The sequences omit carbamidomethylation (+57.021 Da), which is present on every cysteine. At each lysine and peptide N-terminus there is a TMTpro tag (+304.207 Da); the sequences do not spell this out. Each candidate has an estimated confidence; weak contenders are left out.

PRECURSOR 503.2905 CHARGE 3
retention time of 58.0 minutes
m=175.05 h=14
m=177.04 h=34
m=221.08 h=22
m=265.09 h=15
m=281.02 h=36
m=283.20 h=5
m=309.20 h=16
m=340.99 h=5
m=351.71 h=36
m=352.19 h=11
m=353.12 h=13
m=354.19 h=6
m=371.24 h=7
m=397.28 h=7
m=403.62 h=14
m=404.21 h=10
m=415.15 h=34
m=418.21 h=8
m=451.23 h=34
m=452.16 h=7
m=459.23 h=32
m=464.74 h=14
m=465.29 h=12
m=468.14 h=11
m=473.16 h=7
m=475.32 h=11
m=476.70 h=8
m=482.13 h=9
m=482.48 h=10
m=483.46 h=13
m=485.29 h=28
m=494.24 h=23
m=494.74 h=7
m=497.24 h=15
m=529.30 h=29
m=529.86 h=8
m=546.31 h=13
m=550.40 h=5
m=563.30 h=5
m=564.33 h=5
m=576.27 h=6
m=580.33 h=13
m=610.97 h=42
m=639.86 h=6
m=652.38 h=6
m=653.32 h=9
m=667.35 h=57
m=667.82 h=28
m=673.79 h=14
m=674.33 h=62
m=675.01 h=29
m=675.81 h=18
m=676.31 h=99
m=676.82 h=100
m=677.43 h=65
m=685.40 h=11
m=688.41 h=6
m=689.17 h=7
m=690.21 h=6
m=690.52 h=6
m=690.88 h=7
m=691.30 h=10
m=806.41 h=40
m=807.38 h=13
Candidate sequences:
1. LGARPEEYLR: 99%
PTMs: only the fixed ones
Chemical formula: C61[13C]7H111N17[15N]2O19
Calculated monoisotopic mass: 1506.8479 Da
Precursor mass error: +1.2 ppm
Explained intensity: 29%
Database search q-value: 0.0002
Source protein: N-acetyltransferase domain-containing protein (KY5_7739, A0A291QMK5)
Residues: 142-151
Protein's organism: Streptomyces formicae
Peak annotations:
| m/z | ion |
|---|---|
| 175.05 | y1 |
| 351.71 | b4++ |
| 403.62 | y6++ |
| 418.21 | b1 |
| 451.23 | y3 |
| 452.16 | y3 13C |
| 464.74 | b6++ |
| 475.32 | b2 |
| 482.13 | y7++ |
| 529.30 | b7++ |
| 546.31 | b3 |
| 563.30 | y4-NH3 |
| 580.33 | y4 |
| 610.97 | b8++ |
| 667.35 | b9++ |
| 685.40 | b4-NH3 |
| 806.41 | y6 |
| 807.38 | y6 13C |

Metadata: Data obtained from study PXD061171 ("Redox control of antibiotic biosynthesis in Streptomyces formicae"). Sample: Streptomyces formicae. The sample: material: whole-cell biomass; medium: SFM agar; time: 5 days growth. Digested with trypsin. Spectra were acquired by CID fragmentation; the instrument was Orbitrap Eclipse. MS2 resolution: low (0.5 m/z tolerance).